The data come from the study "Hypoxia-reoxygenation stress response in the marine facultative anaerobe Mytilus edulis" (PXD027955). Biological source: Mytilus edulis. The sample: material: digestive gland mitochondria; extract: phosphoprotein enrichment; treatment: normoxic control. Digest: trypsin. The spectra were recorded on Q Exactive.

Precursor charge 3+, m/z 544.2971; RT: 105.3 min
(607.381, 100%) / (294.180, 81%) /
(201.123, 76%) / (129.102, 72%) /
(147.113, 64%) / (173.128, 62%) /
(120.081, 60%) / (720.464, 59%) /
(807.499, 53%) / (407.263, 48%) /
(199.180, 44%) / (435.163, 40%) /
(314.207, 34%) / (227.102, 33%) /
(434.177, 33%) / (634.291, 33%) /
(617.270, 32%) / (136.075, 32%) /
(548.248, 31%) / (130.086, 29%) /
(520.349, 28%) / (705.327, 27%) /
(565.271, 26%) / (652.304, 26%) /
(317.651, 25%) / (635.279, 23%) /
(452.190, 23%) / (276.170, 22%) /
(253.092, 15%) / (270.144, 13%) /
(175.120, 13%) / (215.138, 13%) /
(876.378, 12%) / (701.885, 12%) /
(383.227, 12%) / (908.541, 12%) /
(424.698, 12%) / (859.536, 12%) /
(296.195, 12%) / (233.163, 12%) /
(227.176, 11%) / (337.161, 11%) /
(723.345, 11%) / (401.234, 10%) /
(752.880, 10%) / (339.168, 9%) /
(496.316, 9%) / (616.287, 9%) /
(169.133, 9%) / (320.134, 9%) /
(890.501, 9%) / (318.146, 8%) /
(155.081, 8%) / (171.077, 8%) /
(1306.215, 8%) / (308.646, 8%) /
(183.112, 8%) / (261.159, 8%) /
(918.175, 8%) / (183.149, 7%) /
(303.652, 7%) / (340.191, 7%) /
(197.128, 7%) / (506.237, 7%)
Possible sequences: {"QAHDLSATSLSLLFK": "99%"}
Mods: none; Elemental formula: C73H119N19O23; Monoisotopic mass: 1629.8726 Da; Explained intensity: 78%; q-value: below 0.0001; Observed mass: 1629.869 Da
Fragment matches:
y5 607.381
y2 294.180
int. LS 201.123
y1-H2O 129.102
y1 147.113
int. LS-CO 173.128
imm F 120.081
y6 720.464
y7 807.499
y3 407.263
int. LL-CO 199.180
b4-NH3 435.163
int. LSL 314.207
b4-H2O 434.177
b6-H2O 634.291
b5-NH3 548.248
y1-NH3 130.086
y4 520.349
b7-H2O 705.327
b5 565.271
b6 652.304
b6-H2O++ 317.651
b6-NH3 635.279
b4 452.190
y2-H2O 276.170
int. HD 253.092
y8 908.541
int. LSL-H2O 296.195
int. LF-CO 233.163
int. LL 227.176
b3 337.161
b7 723.345
b3-NH3 320.134
b6-NH3++ 318.146
int. LS-H2O 183.112
int. LF 261.159